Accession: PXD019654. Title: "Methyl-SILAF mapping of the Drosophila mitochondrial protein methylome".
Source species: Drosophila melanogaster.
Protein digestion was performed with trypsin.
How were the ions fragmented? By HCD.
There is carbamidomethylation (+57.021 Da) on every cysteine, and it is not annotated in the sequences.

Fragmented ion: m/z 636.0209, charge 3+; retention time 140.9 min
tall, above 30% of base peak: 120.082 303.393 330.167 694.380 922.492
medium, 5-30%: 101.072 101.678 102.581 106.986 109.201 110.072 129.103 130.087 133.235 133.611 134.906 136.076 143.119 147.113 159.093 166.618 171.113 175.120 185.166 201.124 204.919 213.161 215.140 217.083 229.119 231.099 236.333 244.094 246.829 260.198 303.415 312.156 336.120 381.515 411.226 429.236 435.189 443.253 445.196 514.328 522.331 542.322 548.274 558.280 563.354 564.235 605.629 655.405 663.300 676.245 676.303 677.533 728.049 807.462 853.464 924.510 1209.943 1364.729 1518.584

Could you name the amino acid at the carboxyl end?
K, that is, lysine.

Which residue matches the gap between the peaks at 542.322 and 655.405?
Gap 113.083: leucine or isoleucine (L/I), residue mass 113.084.

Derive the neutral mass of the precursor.
By the relation M = (m/z − 1.00728) × 3, M is 1905.041 Da.

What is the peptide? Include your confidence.
IVSEILDTLDIGDYVIK - near certain

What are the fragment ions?
y1-18 (129.10), y1-17 (130.09), imm Y (136.08), y1 (147.11), a2 (185.17), b2 (213.16), y2 (260.20), SEI-18 internal (312.16), SEI internal (330.17), GDY internal (336.12), b4-18 (411.23), b4 (429.24), GDYV internal (435.19), SEIL internal (443.25), DTLD internal (445.20), a5 (514.33), y4 (522.33), b5 (542.32), b6 (655.41), y6 (694.38), y7 (807.46), b8-18 (853.46), y8 (922.49), y12 (1364.73)

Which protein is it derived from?
histidine--tRNA ligase (HisRS, Q8IQX8), residues 239 to 255.

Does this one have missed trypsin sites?
Missed cleavages: none.

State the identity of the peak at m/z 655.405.
m/z 655.405 is labelled b6, which refers to the first 6 residues (IVSEIL), charge 1+.

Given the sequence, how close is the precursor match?
The deviation from the calculated m/z of 636.0188 is +3.3 ppm.